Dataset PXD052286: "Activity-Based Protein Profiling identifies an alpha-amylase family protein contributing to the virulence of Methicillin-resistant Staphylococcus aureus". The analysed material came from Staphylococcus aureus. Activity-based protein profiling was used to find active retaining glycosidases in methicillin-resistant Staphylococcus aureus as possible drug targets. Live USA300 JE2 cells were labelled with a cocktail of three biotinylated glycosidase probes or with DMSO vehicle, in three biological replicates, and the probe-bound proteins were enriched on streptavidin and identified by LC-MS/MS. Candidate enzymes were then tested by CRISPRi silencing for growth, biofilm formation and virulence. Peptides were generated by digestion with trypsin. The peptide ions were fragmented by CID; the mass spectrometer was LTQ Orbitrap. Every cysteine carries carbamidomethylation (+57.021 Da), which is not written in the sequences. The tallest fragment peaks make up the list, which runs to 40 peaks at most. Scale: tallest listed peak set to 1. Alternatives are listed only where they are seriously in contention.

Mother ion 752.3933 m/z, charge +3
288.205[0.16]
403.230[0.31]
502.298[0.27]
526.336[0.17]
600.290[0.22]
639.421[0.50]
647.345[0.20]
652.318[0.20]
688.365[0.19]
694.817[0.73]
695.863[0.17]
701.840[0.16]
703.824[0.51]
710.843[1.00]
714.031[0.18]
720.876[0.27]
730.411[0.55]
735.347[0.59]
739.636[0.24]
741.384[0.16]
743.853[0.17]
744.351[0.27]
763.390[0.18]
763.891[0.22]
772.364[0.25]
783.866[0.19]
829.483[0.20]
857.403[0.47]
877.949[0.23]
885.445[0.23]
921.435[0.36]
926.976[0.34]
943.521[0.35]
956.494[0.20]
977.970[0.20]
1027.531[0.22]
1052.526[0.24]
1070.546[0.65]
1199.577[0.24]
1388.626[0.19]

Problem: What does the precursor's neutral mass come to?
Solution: The expression (m/z − 1.00728) × 3 evaluates to 2254.158 Da.

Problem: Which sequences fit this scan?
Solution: CLQAADILAADGINVEVVDLR
Confidence: 0.99

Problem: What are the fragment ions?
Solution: 288.205 y2, 403.230 y3, 502.298 y4, 730.411 y6, 772.364 b7, 829.483 y7, 885.445 b8, 943.521 y8, 956.494 b9, 1027.531 b10, 1199.577 b12